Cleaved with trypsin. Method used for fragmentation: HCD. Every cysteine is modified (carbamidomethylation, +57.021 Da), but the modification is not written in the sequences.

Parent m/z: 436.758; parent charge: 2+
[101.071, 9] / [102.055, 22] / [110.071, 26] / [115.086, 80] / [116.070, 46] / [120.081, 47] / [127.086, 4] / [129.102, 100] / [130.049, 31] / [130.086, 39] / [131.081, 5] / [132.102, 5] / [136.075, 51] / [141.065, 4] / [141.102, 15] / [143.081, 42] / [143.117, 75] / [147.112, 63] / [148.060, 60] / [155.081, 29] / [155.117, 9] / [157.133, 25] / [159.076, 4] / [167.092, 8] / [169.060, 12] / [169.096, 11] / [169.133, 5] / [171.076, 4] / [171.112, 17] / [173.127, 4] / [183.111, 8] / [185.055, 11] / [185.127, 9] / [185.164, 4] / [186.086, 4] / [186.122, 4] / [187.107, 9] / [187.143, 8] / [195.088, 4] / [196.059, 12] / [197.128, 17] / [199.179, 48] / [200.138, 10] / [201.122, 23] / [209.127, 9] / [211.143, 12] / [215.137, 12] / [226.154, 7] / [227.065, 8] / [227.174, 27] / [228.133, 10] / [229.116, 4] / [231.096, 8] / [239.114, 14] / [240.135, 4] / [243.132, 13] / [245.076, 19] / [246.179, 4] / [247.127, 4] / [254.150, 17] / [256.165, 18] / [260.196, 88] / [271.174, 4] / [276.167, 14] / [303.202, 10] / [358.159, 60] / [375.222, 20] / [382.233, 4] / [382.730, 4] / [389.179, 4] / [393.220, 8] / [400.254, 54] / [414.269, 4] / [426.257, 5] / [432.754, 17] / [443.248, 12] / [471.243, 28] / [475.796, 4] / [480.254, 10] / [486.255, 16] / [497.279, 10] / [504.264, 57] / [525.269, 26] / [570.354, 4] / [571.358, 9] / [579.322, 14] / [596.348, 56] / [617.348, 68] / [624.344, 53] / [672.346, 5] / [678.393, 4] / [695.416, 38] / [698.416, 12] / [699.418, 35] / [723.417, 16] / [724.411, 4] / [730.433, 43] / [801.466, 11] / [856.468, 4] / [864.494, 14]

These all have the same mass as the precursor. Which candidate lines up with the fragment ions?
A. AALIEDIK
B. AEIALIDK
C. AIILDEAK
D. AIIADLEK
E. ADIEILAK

Best fit: A
Matched fragment ions of the b and y series: 9 for A, 3 for B, 3 for C, 4 for D and 2 for E.

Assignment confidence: confident
Marked peaks: imm. E 102.055, a2 115.086, y1-H2O 129.102, y1-NH3 130.086, b2 143.081, y1 147.112, b3 256.165, y2 260.196, int. IED 358.159, y3 375.222, int. LIED 471.243, y4-H2O 486.255, y4 504.264, y5 617.348, y6 730.433, y7 801.466